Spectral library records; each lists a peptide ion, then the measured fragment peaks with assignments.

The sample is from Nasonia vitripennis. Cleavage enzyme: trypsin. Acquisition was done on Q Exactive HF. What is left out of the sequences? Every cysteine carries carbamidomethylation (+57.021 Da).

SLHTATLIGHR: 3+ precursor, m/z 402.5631
Mz=84.0447 | rel_int=6.0
Mz=84.0813 | rel_int=20.1
Mz=86.0969 | rel_int=100.0 | ion=imm(L/I)
Mz=99.0556 | rel_int=11.5
Mz=101.0714 | rel_int=9.8
Mz=110.0715 | rel_int=27.9 | ion=imm(H)
Mz=117.0660 | rel_int=17.6
Mz=120.0808 | rel_int=6.5
Mz=129.1021 | rel_int=28.9
Mz=130.0861 | rel_int=15.5
Mz=136.0755 | rel_int=18.8
Mz=145.0605 | rel_int=17.7
Mz=145.0963 | rel_int=4.7 | ion=int. TA-CO
Mz=147.1127 | rel_int=36.7
Mz=155.1182 | rel_int=8.8
Mz=158.0918 | rel_int=4.7 | ion=y1-NH3
Mz=171.1492 | rel_int=8.4
Mz=173.0918 | rel_int=6.2 | ion=int. TA
Mz=173.1282 | rel_int=24.7 | ion=a2
Mz=175.1187 | rel_int=34.9 | ion=y1
Mz=195.0871 | rel_int=2.7 | ion=int. GH
Mz=200.1389 | rel_int=6.3
Mz=201.1239 | rel_int=10.4 | ion=b2
Mz=214.0821 | rel_int=7.2
Mz=215.1379 | rel_int=2.9 | ion=int. TL
Mz=231.1125 | rel_int=6.0
Mz=239.1133 | rel_int=5.4 | ion=int. HT
Mz=241.6454 | rel_int=8.5 | ion=y4++
Mz=244.1658 | rel_int=2.9
Mz=260.1964 | rel_int=8.3
Mz=288.2033 | rel_int=12.7
Mz=309.1652 | rel_int=4.9
Mz=312.1771 | rel_int=5.5 | ion=y2
Mz=313.1867 | rel_int=2.8
Mz=321.2044 | rel_int=11.3
Mz=329.1816 | rel_int=2.9
Mz=331.2366 | rel_int=10.4
Mz=338.1819 | rel_int=2.7 | ion=b3
Mz=347.2273 | rel_int=5.3
Mz=355.7126 | rel_int=4.8
Mz=365.1874 | rel_int=11.0
Mz=369.1990 | rel_int=55.9 | ion=y3
Mz=392.7180 | rel_int=7.3
Mz=393.2281 | rel_int=21.8
Mz=400.2180 | rel_int=8.4
Mz=428.2587 | rel_int=8.8
Mz=439.2281 | rel_int=5.7 | ion=b4
Mz=441.2784 | rel_int=2.8
Mz=442.2664 | rel_int=6.5
Mz=458.2556 | rel_int=5.5
Mz=459.2928 | rel_int=21.9
Mz=482.2824 | rel_int=30.2 | ion=y4
Mz=506.2699 | rel_int=5.1
Mz=510.2644 | rel_int=5.4 | ion=b5
Mz=562.2792 | rel_int=5.3
Mz=572.3781 | rel_int=16.6
Mz=575.2967 | rel_int=4.6
Mz=593.3031 | rel_int=16.7 | ion=b6-H2O
Mz=604.3026 | rel_int=12.1
Mz=611.3092 | rel_int=10.2 | ion=b6
Mz=630.3622 | rel_int=2.8
Mz=659.4086 | rel_int=30.8
Mz=706.3887 | rel_int=7.9 | ion=b7-H2O
Mz=724.4010 | rel_int=2.7 | ion=b7
Confidence: 99%

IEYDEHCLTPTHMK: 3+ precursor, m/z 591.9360
Mz=129.1021 | rel_int=100.0 | ion=y1-H2O
Mz=130.0860 | rel_int=16.3 | ion=y1-NH3
Mz=136.0754 | rel_int=44.7 | ion=imm(Y)
Mz=141.1021 | rel_int=5.7
Mz=147.1125 | rel_int=39.4 | ion=y1
Mz=175.1193 | rel_int=22.9
Mz=185.1641 | rel_int=13.0
Mz=197.1282 | rel_int=14.2
Mz=201.1227 | rel_int=11.6
Mz=207.0868 | rel_int=5.9
Mz=215.1385 | rel_int=81.7 | ion=a2
Mz=225.0979 | rel_int=31.6
Mz=226.1543 | rel_int=6.0
Mz=230.1139 | rel_int=7.2
Mz=239.0933 | rel_int=12.5
Mz=243.1332 | rel_int=39.4 | ion=b2
Mz=244.1648 | rel_int=29.7
Mz=258.1413 | rel_int=8.9
Mz=261.1575 | rel_int=11.2
Mz=266.1225 | rel_int=14.6
Mz=267.1075 | rel_int=6.9 | ion=int. EH
Mz=278.1520 | rel_int=13.2 | ion=y2
Mz=285.0081 | rel_int=15.6
Mz=288.2017 | rel_int=5.8
Mz=299.0602 | rel_int=10.9
Mz=302.5082 | rel_int=7.4
Mz=355.0688 | rel_int=79.9
Mz=415.2105 | rel_int=14.6 | ion=y3
Mz=429.1856 | rel_int=17.3
Mz=468.2909 | rel_int=6.4
Mz=471.3023 | rel_int=5.5
Mz=536.2696 | rel_int=6.9
Mz=562.7682 | rel_int=13.6 | ion=y9++
Mz=582.7322 | rel_int=19.2
Mz=583.2325 | rel_int=22.5
Mz=613.3093 | rel_int=42.0 | ion=y5
Mz=618.2844 | rel_int=6.4 | ion=y10-H2O++
Mz=627.2840 | rel_int=11.5 | ion=y10++
Mz=627.7668 | rel_int=6.1
Mz=628.2562 | rel_int=5.8
Mz=666.3325 | rel_int=10.9
Mz=696.3738 | rel_int=5.6
Mz=714.3599 | rel_int=24.3 | ion=y6
Mz=730.3709 | rel_int=5.6
Mz=757.8184 | rel_int=5.6 | ion=y12-NH3++
Mz=766.3365 | rel_int=39.4 | ion=y12++
Mz=773.3944 | rel_int=5.4
Mz=774.4056 | rel_int=5.5
Mz=781.3442 | rel_int=20.7
Mz=787.3728 | rel_int=5.6
Mz=795.3218 | rel_int=6.0
Mz=797.3422 | rel_int=6.4
Mz=821.8489 | rel_int=18.9 | ion=y13-H2O++
Mz=827.4363 | rel_int=16.9 | ion=y7
Mz=830.8596 | rel_int=27.3 | ion=y13++
Mz=879.5372 | rel_int=16.1
Mz=919.3569 | rel_int=6.9
Mz=943.5144 | rel_int=7.0
Mz=958.3878 | rel_int=12.0
Mz=973.4526 | rel_int=15.2
Mz=987.4739 | rel_int=23.9 | ion=y8
Mz=988.4623 | rel_int=11.4
Mz=1045.4164 | rel_int=19.1
Mz=1048.4038 | rel_int=5.5
Confidence: 99%

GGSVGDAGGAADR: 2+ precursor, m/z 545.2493
Mz=84.0811 | rel_int=3.8
Mz=101.0714 | rel_int=1.4
Mz=112.0874 | rel_int=1.2 | ion=imm(R-NH3)
Mz=115.0504 | rel_int=1.1 | ion=b2
Mz=129.1020 | rel_int=14.0
Mz=141.1024 | rel_int=6.9
Mz=147.1125 | rel_int=4.8
Mz=157.0606 | rel_int=1.2
Mz=159.1126 | rel_int=12.9 | ion=int. SV-CO
Mz=174.0867 | rel_int=2.1 | ion=a3
Mz=175.1188 | rel_int=17.0 | ion=y1
Mz=184.0714 | rel_int=8.5 | ion=b3-H2O
Mz=187.1073 | rel_int=5.6 | ion=int. SV
Mz=202.0821 | rel_int=20.1 | ion=b3
Mz=226.1188 | rel_int=4.4
Mz=230.1490 | rel_int=1.8
Mz=238.1185 | rel_int=1.4
Mz=241.0921 | rel_int=4.1
Mz=255.1136 | rel_int=1.2
Mz=255.1445 | rel_int=32.0
Mz=255.1728 | rel_int=1.7
Mz=259.1030 | rel_int=1.8
Mz=272.1238 | rel_int=3.3 | ion=int. VGD
Mz=273.1224 | rel_int=2.4 | ion=y2-NH3
Mz=273.1541 | rel_int=13.3 | ion=a4
Mz=283.1391 | rel_int=17.8 | ion=b4-H2O
Mz=290.1448 | rel_int=3.3 | ion=y2
Mz=301.1497 | rel_int=3.3 | ion=b4
Mz=312.1671 | rel_int=3.7
Mz=323.1351 | rel_int=1.8
Mz=327.1971 | rel_int=8.2
Mz=330.1768 | rel_int=1.8
Mz=340.1615 | rel_int=1.8 | ion=b5-H2O
Mz=361.1790 | rel_int=3.3 | ion=y3
Mz=398.1688 | rel_int=1.1
Mz=409.1842 | rel_int=1.1
Mz=432.2203 | rel_int=1.6 | ion=y4
Mz=437.1744 | rel_int=1.9
Mz=444.7085 | rel_int=1.9 | ion=y10++
Mz=455.1871 | rel_int=1.8 | ion=b6-H2O
Mz=489.2412 | rel_int=11.8 | ion=y5
Mz=491.7740 | rel_int=8.2
Mz=515.2672 | rel_int=6.9
Mz=516.2638 | rel_int=1.5
Mz=522.9613 | rel_int=8.6
Mz=523.2936 | rel_int=7.9
Mz=523.6288 | rel_int=4.2
Mz=526.2256 | rel_int=1.6 | ion=b7-H2O
Mz=528.2442 | rel_int=1.1 | ion=y6-H2O
Mz=536.2435 | rel_int=1.5 | ion=precursor-H2O++
Mz=541.3077 | rel_int=1.2
Mz=605.3337 | rel_int=5.7
Mz=613.8519 | rel_int=1.6
Mz=617.2987 | rel_int=39.5 | ion=y7
Mz=669.3578 | rel_int=3.5
Mz=732.3248 | rel_int=23.7 | ion=y8
Mz=771.3384 | rel_int=3.4 | ion=y9-H2O
Mz=772.3298 | rel_int=2.0 | ion=y9-NH3
Mz=789.3465 | rel_int=100.0 | ion=y9
Mz=802.4630 | rel_int=4.5
Mz=888.4113 | rel_int=4.9 | ion=y10
Mz=889.4009 | rel_int=1.4
Confidence: 99%